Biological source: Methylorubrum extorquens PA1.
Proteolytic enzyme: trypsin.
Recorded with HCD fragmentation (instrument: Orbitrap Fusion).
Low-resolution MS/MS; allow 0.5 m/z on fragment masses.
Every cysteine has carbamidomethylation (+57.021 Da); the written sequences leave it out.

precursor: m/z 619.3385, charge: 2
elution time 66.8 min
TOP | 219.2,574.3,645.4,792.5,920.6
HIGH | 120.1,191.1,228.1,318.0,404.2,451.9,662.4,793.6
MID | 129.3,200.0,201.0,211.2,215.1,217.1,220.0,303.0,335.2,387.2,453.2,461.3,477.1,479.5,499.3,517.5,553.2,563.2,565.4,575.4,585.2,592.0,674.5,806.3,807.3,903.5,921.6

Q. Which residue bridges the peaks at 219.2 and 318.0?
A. A difference of 98.8 is observed; it matches valine (V), residue mass 99.1.

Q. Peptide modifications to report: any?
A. None.

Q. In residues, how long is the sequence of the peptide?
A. 12 residues.

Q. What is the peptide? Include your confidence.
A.
- AFVQFAGLTAGR	secure

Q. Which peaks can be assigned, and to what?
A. 303.0 -> y_3 +AGR, 404.2 -> y_4 +T, 517.5 -> y_5 +L, 574.3 -> y_6 +G, 645.4 -> y_7 +A, 792.5 -> y_8 +F, 920.6 -> y_9 +Q, 219.2 -> b_2 +AF, 318.0 -> b_3 +V, 215.1 -> y_2-NH3, 387.2 -> y_4-NH3, 499.3 -> y_5-H2O, 903.5 -> y_9-NH3, 201.0 -> b_2-H2O, 191.1 -> a_2, 565.4 -> a_5, 120.1 -> imm F, 793.6 -> y_8+i, 921.6 -> y_9+i

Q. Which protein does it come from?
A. Porin (KEC54_22310, A0AAX3WD59), residues 156 to 167; number of other genes with the same peptide: 5.

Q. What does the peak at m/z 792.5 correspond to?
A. The peak at m/z 792.5 belongs to y_8, i.e. the last 8 residues (FAGLTAGR), charge 1+.